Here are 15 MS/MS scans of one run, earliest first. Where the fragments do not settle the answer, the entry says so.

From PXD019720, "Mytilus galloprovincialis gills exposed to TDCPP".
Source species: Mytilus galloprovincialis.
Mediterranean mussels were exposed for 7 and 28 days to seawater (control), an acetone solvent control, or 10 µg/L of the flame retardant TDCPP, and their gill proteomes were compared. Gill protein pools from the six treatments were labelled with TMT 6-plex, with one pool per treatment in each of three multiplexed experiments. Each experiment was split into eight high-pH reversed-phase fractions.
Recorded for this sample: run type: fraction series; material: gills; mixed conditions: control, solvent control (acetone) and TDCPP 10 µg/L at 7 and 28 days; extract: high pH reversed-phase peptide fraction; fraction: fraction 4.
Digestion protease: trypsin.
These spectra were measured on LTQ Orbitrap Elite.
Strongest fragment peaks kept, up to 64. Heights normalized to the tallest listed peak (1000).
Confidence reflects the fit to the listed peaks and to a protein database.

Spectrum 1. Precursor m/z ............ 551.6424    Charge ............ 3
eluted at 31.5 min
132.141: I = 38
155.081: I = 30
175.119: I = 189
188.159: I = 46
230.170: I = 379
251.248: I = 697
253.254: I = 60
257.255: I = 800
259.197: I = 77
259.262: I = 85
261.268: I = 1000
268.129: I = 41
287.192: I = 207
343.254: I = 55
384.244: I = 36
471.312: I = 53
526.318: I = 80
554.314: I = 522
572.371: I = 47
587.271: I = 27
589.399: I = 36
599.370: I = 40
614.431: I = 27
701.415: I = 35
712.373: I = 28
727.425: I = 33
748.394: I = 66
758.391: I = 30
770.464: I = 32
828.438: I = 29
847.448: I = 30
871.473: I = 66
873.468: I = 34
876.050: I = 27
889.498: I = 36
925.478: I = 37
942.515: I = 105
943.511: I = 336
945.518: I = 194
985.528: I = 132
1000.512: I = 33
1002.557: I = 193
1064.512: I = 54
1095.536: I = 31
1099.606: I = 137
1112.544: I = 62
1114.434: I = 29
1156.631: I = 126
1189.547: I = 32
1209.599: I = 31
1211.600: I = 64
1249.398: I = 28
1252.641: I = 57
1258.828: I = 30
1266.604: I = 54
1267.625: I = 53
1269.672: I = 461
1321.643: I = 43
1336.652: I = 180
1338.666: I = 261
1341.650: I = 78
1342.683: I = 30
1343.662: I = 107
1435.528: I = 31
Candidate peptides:
1) [TMT6plex]-GPP[Oxidation]GPP[Oxidation]GNEGK[TMT6plex]R - 75%
2) something unlisted - 25%
Labelled peaks:
- y1, 175.119
- tag ion, 230.170
- a1, 259.197
- int(PP[Oxidation]G), 268.129
- b1, 287.192
- b2, 384.244
- a4, 526.318
- b4, 554.314
- y3-NH3, 572.371
- y3, 589.399
- y4-NH3, 701.415
- int(P[Oxidation]GNEGK[TMT6plex]), 828.438
- y6, 889.498
- y7-NH3, 985.528
- y7, 1002.557
- b9, 1064.512
- y8, 1099.606
- y9, 1156.631
- y10-NH3, 1252.641
- y10, 1269.672

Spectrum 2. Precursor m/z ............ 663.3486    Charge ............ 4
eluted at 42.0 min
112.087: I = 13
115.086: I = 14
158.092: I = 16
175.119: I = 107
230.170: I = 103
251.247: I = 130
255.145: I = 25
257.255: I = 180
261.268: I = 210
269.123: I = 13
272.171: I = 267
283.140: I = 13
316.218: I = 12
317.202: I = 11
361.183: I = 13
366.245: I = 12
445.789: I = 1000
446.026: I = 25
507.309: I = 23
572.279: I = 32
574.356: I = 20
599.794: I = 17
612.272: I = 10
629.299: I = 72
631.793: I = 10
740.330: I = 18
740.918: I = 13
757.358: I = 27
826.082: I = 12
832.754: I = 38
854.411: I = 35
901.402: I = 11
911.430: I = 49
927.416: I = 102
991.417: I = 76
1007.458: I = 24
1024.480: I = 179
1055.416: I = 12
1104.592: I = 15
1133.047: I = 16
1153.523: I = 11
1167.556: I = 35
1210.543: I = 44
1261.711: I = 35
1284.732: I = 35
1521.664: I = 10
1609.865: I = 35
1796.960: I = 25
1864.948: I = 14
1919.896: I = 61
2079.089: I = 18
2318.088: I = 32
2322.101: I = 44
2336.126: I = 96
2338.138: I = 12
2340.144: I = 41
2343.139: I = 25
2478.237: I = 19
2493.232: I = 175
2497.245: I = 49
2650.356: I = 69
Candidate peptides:
1) [TMT6plex]-SGK[TMT6plex]PGQVGDRGEP[Oxidation]GPQGPNGER - 75%
2) something unlisted - 25%
Labelled peaks:
- immonium R-NH3, 112.087
- y1-NH3, 158.092
- y1, 175.119
- tag ion, 230.170
- int(GPN), 269.123
- int(PGQ), 283.140
- b1, 317.202
- y3, 361.183
- b3++, 366.245
- b6++, 507.309
- y5, 572.279
- y6-NH3, 612.272
- y6, 629.299
- y7-NH3, 740.330
- b11-NH3++, 740.918
- y7, 757.358
- b21+++, 826.082
- y8, 854.411
- y9, 911.430
- y10-NH3, 1007.458
- y10, 1024.480
- y11, 1153.523
- y12, 1210.543
- b9, 1284.732
- y15-NH3, 1521.664
- b12-NH3, 1609.865
- b14, 1796.960
- y19, 1919.896
- b17, 2079.089
- p, 2650.356

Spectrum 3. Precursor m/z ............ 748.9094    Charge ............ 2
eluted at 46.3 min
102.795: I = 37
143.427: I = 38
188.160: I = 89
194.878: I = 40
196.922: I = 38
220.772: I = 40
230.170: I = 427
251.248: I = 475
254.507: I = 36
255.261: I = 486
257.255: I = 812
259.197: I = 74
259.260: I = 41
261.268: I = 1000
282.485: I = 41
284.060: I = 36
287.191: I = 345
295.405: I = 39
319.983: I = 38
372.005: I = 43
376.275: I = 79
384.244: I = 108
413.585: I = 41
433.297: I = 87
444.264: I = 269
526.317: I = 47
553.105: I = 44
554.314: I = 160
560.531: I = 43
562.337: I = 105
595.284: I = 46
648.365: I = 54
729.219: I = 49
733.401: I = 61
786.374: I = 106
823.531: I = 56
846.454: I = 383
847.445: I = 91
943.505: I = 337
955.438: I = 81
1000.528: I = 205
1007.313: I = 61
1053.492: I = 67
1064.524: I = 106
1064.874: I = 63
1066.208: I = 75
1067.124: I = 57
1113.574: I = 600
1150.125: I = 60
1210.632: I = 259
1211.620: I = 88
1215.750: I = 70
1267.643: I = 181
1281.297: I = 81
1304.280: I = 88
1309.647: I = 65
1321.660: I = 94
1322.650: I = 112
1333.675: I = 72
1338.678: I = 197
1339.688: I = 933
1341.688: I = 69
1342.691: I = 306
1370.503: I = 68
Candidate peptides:
1) [TMT6plex]-GPP[Oxidation]GPP[Oxidation]GNEGK[TMT6plex] - 75%
2) something unlisted - 25%
Labelled peaks:
- tag ion, 230.170
- a1, 259.197
- b1, 287.191
- y1, 376.275
- b2, 384.244
- y2, 433.297
- a4, 526.317
- b4, 554.314
- y3, 562.337
- y5, 733.401
- y6, 846.454
- y7, 943.505
- y8, 1000.528
- b9, 1064.524
- y9, 1113.574
- y10, 1210.632

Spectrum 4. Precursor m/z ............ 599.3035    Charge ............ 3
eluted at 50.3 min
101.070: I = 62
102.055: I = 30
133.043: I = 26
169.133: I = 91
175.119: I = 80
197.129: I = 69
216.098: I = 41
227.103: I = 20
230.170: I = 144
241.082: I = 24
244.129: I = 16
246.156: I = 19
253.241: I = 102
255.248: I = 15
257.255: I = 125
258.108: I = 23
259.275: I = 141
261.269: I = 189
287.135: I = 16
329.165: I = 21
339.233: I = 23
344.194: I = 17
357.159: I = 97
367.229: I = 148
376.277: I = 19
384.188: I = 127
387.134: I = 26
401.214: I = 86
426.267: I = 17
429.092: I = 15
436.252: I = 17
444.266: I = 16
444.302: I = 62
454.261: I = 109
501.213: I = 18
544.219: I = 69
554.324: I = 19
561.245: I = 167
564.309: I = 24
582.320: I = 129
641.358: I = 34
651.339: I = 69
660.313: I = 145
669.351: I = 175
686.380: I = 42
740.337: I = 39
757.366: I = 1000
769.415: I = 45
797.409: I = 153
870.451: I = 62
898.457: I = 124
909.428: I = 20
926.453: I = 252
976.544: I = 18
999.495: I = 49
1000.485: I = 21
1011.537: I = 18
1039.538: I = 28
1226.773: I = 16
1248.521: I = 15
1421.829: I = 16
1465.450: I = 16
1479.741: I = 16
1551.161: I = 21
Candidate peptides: no reliable match

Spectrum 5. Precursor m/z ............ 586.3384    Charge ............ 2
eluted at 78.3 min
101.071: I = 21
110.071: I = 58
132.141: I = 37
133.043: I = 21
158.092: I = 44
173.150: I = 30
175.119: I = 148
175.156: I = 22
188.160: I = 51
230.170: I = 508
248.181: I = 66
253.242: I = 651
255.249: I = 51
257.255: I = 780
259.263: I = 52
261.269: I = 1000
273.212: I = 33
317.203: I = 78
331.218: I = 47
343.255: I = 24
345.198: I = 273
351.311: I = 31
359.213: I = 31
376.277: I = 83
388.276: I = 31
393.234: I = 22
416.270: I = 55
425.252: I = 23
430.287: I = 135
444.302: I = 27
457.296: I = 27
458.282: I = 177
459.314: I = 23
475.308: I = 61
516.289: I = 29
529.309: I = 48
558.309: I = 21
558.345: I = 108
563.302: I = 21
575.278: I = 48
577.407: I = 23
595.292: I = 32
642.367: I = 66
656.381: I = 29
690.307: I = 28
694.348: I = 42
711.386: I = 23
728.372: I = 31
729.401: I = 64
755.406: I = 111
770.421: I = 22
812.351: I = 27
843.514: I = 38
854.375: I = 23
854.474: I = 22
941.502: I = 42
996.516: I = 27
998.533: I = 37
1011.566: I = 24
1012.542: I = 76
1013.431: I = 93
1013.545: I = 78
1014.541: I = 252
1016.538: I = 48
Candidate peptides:
1) [TMT6plex]-SVPESPIGR picked at isotope +1 - 75%
2) something unlisted - 25%
Labelled peaks:
- y1-NH3, 158.092
- y1, 175.119
- tag ion, 230.170
- b1, 317.203
- a2, 388.276
- b2, 416.270
- y4-NH3, 425.252
- y5, 529.309
- b4, 642.367
- b5-H2O, 711.386
- b5, 729.401
- y7, 755.406
- y8, 854.474

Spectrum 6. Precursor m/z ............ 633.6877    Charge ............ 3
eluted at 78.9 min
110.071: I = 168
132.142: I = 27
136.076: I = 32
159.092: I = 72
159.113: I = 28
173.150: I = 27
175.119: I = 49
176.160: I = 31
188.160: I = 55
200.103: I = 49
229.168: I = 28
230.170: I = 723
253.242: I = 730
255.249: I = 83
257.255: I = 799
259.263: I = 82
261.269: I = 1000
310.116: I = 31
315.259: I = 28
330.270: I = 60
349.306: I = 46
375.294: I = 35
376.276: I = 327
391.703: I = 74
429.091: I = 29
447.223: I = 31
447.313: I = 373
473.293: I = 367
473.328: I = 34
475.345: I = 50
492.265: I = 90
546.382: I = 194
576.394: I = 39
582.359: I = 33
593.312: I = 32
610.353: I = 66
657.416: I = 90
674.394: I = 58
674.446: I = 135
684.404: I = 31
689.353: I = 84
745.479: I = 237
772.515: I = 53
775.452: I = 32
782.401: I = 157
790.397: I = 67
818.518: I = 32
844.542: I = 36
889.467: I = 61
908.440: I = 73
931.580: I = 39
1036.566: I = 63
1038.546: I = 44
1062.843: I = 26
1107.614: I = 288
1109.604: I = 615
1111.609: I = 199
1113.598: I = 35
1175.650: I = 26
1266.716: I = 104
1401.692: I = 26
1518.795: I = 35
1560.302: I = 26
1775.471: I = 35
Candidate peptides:
1) K[TMT6plex]DHGDWSVAQVAK[TMT6plex] - 80%
2) [TMT6plex]-KDHGDWSVAQVAK[TMT6plex] - 15%
Labelled peaks for the first candidate:
- immonium H, 110.071
- immonium W, 159.092
- tag ion, 230.170
- int(DHG), 310.116
- a1, 330.270
- y1, 376.276
- b5++, 391.703
- y2, 447.313
- b2, 473.293
- y3, 546.382
- a3, 582.359
- b3, 610.353
- y4-NH3, 657.416
- y4, 674.446
- y5, 745.479
- b5, 782.401
- y6, 844.542
- y7, 931.580

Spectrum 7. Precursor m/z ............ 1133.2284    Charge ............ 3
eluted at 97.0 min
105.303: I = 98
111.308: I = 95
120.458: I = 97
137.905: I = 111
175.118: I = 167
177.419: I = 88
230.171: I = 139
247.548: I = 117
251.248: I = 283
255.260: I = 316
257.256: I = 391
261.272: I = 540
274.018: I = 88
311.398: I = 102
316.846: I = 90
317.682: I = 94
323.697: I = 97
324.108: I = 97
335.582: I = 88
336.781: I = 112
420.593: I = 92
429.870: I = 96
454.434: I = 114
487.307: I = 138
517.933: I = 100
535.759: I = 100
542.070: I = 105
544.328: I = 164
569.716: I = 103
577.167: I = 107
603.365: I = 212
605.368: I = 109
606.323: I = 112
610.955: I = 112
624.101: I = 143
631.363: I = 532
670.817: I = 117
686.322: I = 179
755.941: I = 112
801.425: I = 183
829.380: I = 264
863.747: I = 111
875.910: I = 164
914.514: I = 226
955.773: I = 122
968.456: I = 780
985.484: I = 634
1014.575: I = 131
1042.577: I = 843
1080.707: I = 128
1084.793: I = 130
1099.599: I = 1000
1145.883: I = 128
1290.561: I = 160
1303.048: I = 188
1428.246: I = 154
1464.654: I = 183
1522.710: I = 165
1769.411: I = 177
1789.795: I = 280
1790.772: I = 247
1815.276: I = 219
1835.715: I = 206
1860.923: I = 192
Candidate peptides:
1) [TMT6plex]-GISGSP[Oxidation]GLQGPP[Oxidation]GPQGPNGPLGNDGPQGERGER - 30%
2) something unlisted - 70%
Labelled peaks:
- y1, 175.118
- tag ion, 230.171
- b3, 487.307
- b4, 544.328
- a5, 603.365
- b5, 631.363
- y6-NH3, 686.322
- b7, 801.425
- b8, 914.514
- y9-NH3, 968.456
- y9, 985.484
- a9, 1014.575
- b9, 1042.577
- b10, 1099.599
- y14-NH3, 1464.654
- y18-NH3, 1789.795

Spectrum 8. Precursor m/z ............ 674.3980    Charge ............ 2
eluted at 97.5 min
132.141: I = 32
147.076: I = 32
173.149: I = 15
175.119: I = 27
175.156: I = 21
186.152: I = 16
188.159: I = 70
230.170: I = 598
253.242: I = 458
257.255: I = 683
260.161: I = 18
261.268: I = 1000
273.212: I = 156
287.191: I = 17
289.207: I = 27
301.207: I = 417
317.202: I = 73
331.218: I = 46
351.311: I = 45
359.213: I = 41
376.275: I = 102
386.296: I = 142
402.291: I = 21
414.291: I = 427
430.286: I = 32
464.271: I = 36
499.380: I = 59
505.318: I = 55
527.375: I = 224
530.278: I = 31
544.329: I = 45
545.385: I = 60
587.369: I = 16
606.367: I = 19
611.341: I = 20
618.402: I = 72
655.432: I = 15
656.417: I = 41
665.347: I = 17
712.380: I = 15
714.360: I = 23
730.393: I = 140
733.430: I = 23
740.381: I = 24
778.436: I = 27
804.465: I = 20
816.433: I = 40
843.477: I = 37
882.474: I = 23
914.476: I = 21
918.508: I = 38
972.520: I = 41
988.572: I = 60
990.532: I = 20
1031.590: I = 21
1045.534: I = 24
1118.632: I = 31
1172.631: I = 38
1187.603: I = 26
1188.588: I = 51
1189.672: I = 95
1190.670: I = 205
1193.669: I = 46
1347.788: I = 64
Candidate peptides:
1) [TMT6plex]-SLNADLEK[TMT6plex] - 90%
Labelled peaks:
- tag ion, 230.170
- a1, 289.207
- b1, 317.202
- y1, 376.275
- a2, 402.291
- b2, 430.286
- y2, 505.318
- b3, 544.329
- y3, 618.402
- b5-H2O, 712.380
- b5, 730.393
- y4, 733.430
- y5, 804.465
- b6, 843.477
- y6, 918.508
- b7, 972.520
- y7, 1031.590
- p, 1347.788

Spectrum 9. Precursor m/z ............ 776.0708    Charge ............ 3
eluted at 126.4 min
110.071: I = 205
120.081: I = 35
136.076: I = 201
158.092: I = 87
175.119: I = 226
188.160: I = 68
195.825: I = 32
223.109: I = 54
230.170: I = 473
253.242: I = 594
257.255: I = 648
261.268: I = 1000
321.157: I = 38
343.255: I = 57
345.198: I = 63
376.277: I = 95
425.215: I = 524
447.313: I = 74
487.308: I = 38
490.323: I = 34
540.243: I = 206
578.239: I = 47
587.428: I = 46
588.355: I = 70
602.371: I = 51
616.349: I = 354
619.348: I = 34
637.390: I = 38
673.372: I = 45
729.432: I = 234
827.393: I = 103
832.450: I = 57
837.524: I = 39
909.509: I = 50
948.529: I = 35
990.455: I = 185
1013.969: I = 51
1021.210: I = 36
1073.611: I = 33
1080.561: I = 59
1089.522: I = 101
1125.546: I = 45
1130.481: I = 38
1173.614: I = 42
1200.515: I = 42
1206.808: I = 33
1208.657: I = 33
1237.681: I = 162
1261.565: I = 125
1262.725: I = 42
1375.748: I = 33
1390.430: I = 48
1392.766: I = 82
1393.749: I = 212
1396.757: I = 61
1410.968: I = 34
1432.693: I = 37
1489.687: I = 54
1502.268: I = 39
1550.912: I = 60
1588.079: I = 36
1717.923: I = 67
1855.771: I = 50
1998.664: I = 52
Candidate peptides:
1) [TMT6plex]-K[TMT6plex]SYLDGDVYSSLN[Deamidated]SYR - 99%
Labelled peaks:
- immonium Y, 136.076
- y1-NH3, 158.092
- y1, 175.119
- tag ion, 230.170
- y2-NH3, 321.157
- y3, 425.215
- y4, 540.243
- b1, 587.428
- b7++, 619.348
- y7, 827.393
- b3, 837.524
- y8, 990.455
- y9, 1089.522
- b7, 1237.681
- y11, 1261.565
- y13, 1489.687

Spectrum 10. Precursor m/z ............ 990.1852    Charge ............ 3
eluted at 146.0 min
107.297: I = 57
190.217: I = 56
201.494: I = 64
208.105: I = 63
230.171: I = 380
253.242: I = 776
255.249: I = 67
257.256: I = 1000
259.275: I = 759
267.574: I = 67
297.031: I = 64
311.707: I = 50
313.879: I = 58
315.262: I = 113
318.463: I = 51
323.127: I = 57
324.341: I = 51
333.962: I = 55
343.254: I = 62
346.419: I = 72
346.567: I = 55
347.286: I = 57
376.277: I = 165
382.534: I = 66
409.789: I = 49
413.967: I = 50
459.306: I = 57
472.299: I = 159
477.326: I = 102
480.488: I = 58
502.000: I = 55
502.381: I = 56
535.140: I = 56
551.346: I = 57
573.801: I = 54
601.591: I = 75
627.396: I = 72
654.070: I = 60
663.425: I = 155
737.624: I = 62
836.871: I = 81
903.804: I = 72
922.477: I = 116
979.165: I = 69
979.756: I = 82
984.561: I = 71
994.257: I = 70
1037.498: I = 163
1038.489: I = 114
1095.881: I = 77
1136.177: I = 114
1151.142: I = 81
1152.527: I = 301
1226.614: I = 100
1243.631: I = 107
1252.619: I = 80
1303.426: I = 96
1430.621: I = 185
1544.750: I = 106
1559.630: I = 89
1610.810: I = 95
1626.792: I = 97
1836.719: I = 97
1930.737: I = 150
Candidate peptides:
1) [TMT6plex]-IESFSEN[Deamidated]DYDK[TMT6plex]NYQISVTK[TMT6plex] - 98%
Labelled peaks:
- tag ion, 230.171
- a1, 315.262
- b1, 343.254
- y1, 376.277
- y2-H2O, 459.306
- b2, 472.299
- y2, 477.326
- y4, 663.425
- b6, 922.477
- b7, 1037.498
- b8, 1152.527
- b10, 1430.621

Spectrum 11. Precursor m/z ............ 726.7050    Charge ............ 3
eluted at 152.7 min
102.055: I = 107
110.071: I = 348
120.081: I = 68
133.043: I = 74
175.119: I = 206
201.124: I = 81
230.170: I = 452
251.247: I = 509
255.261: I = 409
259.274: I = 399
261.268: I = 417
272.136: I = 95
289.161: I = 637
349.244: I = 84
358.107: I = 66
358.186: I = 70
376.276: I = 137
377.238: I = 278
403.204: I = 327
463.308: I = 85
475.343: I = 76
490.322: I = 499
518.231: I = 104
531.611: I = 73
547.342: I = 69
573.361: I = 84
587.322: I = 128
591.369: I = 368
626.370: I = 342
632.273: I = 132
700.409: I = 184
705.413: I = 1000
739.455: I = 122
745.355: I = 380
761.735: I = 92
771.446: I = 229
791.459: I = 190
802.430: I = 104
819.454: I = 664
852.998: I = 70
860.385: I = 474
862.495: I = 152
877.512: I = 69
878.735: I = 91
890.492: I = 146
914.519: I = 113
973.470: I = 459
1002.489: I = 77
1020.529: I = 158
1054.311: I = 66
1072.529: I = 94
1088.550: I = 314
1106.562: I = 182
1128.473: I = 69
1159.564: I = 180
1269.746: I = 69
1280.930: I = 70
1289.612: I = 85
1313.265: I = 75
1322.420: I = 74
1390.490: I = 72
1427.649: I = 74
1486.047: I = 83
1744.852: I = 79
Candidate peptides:
1) [TMT6plex]-FITNNAESVIDINN[Deamidated]NNR - 80%
2) [TMT6plex]-FITNNAESVIDINNN[Deamidated]NR - 15%
Labelled peaks for the first candidate:
- immonium E, 102.055
- immonium F, 120.081
- y1, 175.119
- tag ion, 230.170
- y2-NH3, 272.136
- y2, 289.161
- a1, 349.244
- b1, 377.238
- y3, 403.204
- b2, 490.322
- y4, 518.231
- b3-H2O, 573.361
- b3, 591.369
- y5, 632.273
- b4, 705.413
- y6, 745.355
- a5, 791.459
- b5-NH3, 802.430
- b5, 819.454
- y7, 860.385
- a6, 862.495
- b6, 890.492
- y8, 973.470
- y9, 1072.529
- b8-H2O, 1088.550
- b8, 1106.562
- y10, 1159.564

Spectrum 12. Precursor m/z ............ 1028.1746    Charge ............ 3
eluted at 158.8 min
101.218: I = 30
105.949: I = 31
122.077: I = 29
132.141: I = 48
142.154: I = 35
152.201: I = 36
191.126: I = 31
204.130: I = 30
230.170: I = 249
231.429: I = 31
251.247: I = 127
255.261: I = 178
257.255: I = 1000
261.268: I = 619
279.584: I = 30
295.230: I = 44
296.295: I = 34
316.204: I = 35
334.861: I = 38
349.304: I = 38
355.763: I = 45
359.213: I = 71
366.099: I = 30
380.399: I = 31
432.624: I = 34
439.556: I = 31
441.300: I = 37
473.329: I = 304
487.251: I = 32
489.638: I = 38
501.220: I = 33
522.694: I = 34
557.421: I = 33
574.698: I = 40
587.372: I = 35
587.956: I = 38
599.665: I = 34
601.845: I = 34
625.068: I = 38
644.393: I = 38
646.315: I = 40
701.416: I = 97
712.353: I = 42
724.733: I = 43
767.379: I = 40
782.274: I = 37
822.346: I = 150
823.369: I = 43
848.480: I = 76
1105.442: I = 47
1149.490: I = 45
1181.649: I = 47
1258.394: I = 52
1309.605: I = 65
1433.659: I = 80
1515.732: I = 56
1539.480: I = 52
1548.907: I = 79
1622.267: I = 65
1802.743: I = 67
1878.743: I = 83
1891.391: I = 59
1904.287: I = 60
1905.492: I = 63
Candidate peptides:
1) [TMT6plex]-EC[Carbamidomethyl]TSDWEK[TMT6plex]EYN[Deamidated]GYLFGGNPK[TMT6plex] - 90%
Labelled peaks:
- tag ion, 230.170
- b1, 359.213
- y2, 473.329
- y3, 587.372
- y4, 644.393
- y5, 701.416
- b5, 822.346
- y6, 848.480
- y9, 1181.649

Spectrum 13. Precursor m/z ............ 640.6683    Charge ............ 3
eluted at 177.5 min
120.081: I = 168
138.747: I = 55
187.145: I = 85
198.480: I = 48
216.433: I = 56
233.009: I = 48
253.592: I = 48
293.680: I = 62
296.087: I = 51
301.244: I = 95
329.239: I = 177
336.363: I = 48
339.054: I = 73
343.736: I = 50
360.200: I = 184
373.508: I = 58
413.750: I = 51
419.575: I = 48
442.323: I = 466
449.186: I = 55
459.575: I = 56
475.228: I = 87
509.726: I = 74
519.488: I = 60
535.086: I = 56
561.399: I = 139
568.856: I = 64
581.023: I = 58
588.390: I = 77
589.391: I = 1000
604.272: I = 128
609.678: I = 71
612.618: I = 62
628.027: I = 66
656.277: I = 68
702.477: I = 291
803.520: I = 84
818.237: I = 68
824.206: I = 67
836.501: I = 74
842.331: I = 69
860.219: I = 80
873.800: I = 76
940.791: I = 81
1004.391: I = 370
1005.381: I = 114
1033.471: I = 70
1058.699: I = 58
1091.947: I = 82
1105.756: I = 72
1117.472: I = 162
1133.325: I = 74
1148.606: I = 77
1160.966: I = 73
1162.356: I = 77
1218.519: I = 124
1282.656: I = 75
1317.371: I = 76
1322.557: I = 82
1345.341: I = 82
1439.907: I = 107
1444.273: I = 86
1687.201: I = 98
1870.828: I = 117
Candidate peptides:
1) [TMT6plex]-VLFITLDTS[Dehydrated]DEDNAR - 45%
2) [TMT6plex]-VLFITLDT[Dehydrated]SDEDNAR - 20%
3) [TMT6plex]-VLFITLD[Dehydrated]TSDEDNAR - 10%
4) [TMT6plex]-VLFITLDTSD[Dehydrated]EDNAR - 10%
Labelled peaks for the first candidate:
- immonium F, 120.081
- a1, 301.244
- b1, 329.239
- y3, 360.200
- b2, 442.323
- y4, 475.228
- a3, 561.399
- b3, 589.391
- y5, 604.272
- b4, 702.477
- b5, 803.520
- y9, 1004.391
- y10, 1117.472
- y11, 1218.519

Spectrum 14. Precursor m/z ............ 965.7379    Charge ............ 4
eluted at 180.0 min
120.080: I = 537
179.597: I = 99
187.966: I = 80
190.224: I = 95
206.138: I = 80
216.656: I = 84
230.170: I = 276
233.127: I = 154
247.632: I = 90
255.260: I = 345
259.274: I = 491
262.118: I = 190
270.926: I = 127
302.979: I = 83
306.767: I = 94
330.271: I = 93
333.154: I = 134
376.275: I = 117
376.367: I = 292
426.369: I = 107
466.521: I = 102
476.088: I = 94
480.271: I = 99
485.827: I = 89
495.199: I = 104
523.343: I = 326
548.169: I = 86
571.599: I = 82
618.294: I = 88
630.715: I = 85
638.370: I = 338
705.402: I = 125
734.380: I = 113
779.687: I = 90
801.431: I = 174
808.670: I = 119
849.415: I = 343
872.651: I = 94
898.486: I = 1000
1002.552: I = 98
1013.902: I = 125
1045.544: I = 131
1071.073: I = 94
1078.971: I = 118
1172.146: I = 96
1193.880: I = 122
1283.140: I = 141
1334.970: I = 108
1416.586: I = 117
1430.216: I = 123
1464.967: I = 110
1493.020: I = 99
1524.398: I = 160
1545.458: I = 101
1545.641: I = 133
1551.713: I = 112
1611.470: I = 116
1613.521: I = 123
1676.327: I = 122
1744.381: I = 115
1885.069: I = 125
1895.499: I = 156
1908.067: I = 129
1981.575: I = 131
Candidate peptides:
1) FNAADEDK[TMT6plex]DGALNEK[TMT6plex]EYVAFEFPYDFK[TMT6plex] - 90%
Labelled peaks:
- immonium F, 120.080
- tag ion, 230.170
- b2, 262.118
- b3, 333.154
- y1, 376.275
- y2, 523.343
- b9++, 618.294
- y3, 638.370
- y4, 801.431
- y5, 898.486
- y6, 1045.544
- y13++, 1071.073

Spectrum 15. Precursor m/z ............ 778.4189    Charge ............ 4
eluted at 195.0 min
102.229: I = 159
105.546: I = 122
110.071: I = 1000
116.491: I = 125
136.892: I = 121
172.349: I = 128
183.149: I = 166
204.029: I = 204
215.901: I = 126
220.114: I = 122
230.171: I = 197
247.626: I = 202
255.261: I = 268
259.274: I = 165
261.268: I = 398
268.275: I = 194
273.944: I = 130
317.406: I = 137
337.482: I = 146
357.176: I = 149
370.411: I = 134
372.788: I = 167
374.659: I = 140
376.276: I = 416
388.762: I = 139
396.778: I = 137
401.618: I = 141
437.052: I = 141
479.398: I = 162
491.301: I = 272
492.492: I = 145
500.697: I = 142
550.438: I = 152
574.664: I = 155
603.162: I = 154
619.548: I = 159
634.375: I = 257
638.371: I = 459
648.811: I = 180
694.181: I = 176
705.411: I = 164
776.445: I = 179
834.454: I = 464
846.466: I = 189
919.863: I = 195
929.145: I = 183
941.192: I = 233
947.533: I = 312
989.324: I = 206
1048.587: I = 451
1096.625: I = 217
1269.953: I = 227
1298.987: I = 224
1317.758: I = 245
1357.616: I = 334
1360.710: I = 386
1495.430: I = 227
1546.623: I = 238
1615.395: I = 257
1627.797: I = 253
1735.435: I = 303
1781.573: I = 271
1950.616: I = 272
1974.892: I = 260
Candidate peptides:
1) [TMT6plex]-VAFSAELTHPIENIAAEEIAHFDK[TMT6plex] - 90%
Labelled peaks:
- immonium H, 110.071
- tag ion, 230.171
- int(IEN), 357.176
- y1, 376.276
- y2, 491.301
- b4, 634.375
- y3, 638.371
- b5, 705.411
- b6, 834.454
- y5, 846.466
- b7, 947.533
- b8, 1048.587